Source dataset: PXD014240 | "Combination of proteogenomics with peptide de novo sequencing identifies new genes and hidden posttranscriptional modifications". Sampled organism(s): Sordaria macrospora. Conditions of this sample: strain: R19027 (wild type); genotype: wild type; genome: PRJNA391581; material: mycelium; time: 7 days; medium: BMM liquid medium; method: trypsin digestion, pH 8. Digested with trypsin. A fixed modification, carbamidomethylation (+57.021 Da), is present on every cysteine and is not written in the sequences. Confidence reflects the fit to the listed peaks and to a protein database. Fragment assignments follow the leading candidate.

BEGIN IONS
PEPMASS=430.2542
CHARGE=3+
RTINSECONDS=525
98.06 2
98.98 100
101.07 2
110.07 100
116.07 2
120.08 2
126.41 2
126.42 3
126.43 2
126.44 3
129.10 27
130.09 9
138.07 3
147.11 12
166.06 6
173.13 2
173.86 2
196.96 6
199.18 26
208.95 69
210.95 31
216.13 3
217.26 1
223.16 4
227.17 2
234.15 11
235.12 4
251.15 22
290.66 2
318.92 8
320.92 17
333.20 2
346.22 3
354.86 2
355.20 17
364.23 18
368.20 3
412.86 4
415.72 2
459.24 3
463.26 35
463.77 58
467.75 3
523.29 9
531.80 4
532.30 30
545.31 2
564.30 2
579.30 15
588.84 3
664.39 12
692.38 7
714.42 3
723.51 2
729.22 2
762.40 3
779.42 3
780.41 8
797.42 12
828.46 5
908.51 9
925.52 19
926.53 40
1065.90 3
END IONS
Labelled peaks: 110.07 H immonium; 129.10 y(1)-18; 130.09 y(1)-17; 147.11 y(1); 199.18 a(2); 216.13 y(2)-18; 227.17 b(2); 234.15 y(2); 346.22 b(3)-18; 354.86 y(9)^3; 364.23 b(3); 368.20 internal PNR; 463.26 y(8)^2; 523.29 y(9)-17^2; 531.80 y(9)^2; 579.30 internal PNRPN; 692.38 internal PNRPNI; 714.42 y(6); 828.46 y(7); 908.51 y(8)-17; 925.52 y(8)
Peptide candidates: {"ILHPNRPNISK": "firm"}
Molecular formula: C57H97N19O15
Mass error: -0.3 ppm
Bonds covered: 6 of 10
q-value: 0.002
Protein match: 40S ribosomal protein S24 (SMACR_06911, A0A8S8ZZP5)
Taxon: Sordaria macrospora
Cleavage: one end was not made by the enzyme